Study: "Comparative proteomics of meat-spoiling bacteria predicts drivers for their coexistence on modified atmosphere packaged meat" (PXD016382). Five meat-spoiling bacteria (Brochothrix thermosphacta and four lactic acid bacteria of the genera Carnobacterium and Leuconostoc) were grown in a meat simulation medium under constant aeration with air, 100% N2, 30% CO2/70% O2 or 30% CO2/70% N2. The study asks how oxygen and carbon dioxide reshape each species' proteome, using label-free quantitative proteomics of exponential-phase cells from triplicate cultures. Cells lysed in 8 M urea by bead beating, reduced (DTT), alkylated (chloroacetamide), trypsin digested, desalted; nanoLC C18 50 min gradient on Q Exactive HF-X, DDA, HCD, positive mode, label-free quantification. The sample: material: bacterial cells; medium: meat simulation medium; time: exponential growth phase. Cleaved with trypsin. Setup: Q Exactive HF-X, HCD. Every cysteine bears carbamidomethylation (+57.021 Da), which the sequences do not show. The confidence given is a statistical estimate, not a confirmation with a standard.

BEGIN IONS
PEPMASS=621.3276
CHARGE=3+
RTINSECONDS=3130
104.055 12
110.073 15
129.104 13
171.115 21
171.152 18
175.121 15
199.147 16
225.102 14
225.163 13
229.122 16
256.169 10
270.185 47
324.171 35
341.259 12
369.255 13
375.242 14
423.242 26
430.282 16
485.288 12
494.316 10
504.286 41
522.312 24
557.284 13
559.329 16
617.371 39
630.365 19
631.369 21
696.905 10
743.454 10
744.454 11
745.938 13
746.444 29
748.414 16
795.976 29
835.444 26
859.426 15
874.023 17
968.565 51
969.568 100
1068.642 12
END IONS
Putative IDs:
1) LDEPKFEPASMLEVTR (secure)
Elemental formula: C82H132N20O27S
Precursor mass error: +17.1 ppm
Order not fixed by the main ion series: L1-D2, E3-E7, P8-A9, V14-T15
Peak labels: {"504.29": "y4", "617.37": "y5", "835.44": "y7", "229.12": "b2", "748.41": "y6", "859.43": "b7", "175.12": "y1", "375.24": "y3", "104.06": "Imm-M"}
Probable co-eluting peptide: LGVVVVSHVPQIAEGVVR [z=3] - b2 171.12, b3 270.19, b4 369.26, y4 430.28, y5 559.33, y6 630.37, y7 743.45, y9 968.57